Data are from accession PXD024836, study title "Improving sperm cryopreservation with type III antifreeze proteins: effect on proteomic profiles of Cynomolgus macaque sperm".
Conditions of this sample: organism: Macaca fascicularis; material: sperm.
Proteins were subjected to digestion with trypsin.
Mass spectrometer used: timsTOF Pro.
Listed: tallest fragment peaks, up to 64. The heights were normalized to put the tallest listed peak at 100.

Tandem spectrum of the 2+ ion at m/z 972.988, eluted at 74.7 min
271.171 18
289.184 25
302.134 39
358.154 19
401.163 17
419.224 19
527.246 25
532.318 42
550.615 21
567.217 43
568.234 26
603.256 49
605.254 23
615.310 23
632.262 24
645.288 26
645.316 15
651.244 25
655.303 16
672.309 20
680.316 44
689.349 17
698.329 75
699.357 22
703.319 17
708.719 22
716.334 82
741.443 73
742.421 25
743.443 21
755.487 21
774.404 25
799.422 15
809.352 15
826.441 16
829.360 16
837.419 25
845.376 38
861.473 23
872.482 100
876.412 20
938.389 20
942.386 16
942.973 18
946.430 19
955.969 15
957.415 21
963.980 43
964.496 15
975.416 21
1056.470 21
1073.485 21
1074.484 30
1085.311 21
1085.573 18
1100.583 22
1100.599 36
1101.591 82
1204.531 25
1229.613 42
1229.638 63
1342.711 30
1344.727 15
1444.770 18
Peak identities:
y8: 872.482
b7: 716.334
b7-18: 698.329
y7: 741.443
y11: 1229.638
b6: 603.256
precursor-18(2+): 963.980
internal-AET: 302.134
b8: 845.376
y10: 1100.599
y12: 1342.711
y3: 289.184
b11: 1204.531
y15(2+): 837.419
y11(2+): 615.310
b10: 1073.485
y3-18: 271.171
b4: 401.163
Matches:
  AEAETTLEEVMPILEAAK, probability 90%
Modified residues: none
Molecular formula: C84H141N19O31S
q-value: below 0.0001
Precursor neutral mass: 1943.961 Da
Order not fixed by the main ion series: A1-A3, E9-V10, P12-E15, A16-K18